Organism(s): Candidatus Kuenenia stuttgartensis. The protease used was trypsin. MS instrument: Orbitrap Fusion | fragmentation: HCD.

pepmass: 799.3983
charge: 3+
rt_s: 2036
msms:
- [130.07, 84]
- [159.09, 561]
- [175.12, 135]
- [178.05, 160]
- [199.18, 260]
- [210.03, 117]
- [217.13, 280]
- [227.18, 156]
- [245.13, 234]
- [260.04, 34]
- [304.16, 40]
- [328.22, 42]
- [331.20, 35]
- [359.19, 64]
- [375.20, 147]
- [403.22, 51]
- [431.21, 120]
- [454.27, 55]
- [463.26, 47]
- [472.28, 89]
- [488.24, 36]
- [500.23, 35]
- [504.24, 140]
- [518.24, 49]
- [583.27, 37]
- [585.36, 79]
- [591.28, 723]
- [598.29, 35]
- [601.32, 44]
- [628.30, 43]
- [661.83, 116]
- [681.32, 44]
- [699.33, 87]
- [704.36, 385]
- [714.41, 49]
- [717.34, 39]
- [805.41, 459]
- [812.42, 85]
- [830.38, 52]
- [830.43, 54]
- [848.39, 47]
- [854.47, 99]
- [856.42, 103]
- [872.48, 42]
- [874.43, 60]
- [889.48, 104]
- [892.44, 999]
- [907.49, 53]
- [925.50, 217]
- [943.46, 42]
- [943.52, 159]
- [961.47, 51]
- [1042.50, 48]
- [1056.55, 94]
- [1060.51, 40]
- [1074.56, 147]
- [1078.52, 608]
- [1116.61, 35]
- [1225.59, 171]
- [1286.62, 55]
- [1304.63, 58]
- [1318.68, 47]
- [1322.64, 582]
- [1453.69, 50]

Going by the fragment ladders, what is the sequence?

Converting the precursor at m/z 799.3983 (3+) to neutral mass gives 2395.173 Da.

y ladder as read from the C-terminus, with water plus a proton (19.018) as the base:
y1 175.12: +156.10 = R
y2 304.16: +129.04 = E
y3 375.20: +71.04 = A
y4 504.24: +129.04 = E
y5 591.28: +87.04 = S
y6 704.36: +113.08 = L/I
y7 805.41: +101.05 = T
y8 892.44: +87.03 = S
y9 1078.52: +186.08 = W
y10 1225.59: +147.07 = F
y11 1322.64: +97.05 = P
y12 1453.69: +131.05 = M
Final y -> MH+: 942.49 = residues not identified by this step

b ions in order from the N-terminus, measured from a proton (1.007):
b2 227.18: +226.17 = perhaps L/I + L/I
b3 328.22: +101.04 = T
b5 472.28: +144.06 = a gap that may be G + S (this step gives no order)
b6 585.36: +113.08 = L/I
b7 714.41: +129.05 = E
b9 872.48: +158.07 = a gap that may be A + S, or G + T (this step gives no order)
b10 943.52: +71.04 = A
b11 1074.56: +131.04 = M
b13 1318.68: +244.12 = a gap that may be F + P, or L/I + M (this step gives no order)

Reading, N- to C-terminus: [gap 226.17]T[gap 144.06]LE[gap 158.07]AMPFWSTLSEAER (unresolved stretches are given as masses). L is written for L/I.

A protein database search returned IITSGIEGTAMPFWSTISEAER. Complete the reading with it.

226.17: II, 226.168 by calculation
144.06: SG, 144.053 by calculation
158.07: GT, 158.069 by calculation
The peptide's calculated mass is 2395.173 Da.

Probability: 0.99
Peak assignments: 159.09 is immonium W | 175.12 is y1 | 199.18 is a2 | 217.13 is int PF-CO | 227.18 is b2 | 245.13 is int PF | 304.16 is y2 | 328.22 is b3 | 359.19 is int ITSG | 375.20 is y3 | 431.21 is int PFW | 454.27 is b5-H2O | 472.28 is b5 | 504.24 is y4 | 518.24 is int PFWS | 585.36 is b6 | 591.28 is y5 | 661.83 is y11²⁺ | 704.36 is y6 | 714.41 is b7 | 805.41 is y7 | 854.47 is b9-H2O | 872.48 is b9 | 874.43 is y8-H2O | 892.44 is y8 | 925.50 is b10-H2O | 943.52 is b10 | 1056.55 is b11-H2O | 1060.51 is y9-H2O | 1074.56 is b11 | 1078.52 is y9 | 1225.59 is y10 | 1304.63 is y11-H2O | 1318.68 is b13 | 1322.64 is y11 | 1453.69 is y12